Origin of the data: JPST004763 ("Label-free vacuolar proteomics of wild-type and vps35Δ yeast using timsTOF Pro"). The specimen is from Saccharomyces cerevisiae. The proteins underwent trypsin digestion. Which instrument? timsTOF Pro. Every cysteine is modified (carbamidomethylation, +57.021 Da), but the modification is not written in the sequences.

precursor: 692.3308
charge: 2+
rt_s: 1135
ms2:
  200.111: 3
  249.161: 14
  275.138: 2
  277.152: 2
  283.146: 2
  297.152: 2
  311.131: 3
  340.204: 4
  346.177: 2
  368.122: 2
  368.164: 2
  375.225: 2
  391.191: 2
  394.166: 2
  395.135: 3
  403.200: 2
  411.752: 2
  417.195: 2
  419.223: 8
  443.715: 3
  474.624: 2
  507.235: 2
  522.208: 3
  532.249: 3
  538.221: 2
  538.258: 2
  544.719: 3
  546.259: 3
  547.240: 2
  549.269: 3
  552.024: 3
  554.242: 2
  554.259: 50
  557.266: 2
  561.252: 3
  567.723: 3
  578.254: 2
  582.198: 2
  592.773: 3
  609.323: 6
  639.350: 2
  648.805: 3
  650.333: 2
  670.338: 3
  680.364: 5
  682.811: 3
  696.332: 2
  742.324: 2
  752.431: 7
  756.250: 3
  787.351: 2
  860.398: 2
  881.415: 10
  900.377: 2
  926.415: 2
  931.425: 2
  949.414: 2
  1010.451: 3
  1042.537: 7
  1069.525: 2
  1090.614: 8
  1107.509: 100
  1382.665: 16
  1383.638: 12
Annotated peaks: 249.161 = a2, 277.152 = b2, 419.223 = y4, 554.259 = y9^2, 881.415 = y7, 1010.451 = y8, 1107.509 = y9
Rank 1: YIPEWFETGNK, probable, 90%
Modified residues: none
Elemental formula: C66H90N14O19
Precursor error: -2.6 ppm
Matched intensity: 51%
Bonds covered: 4 of 10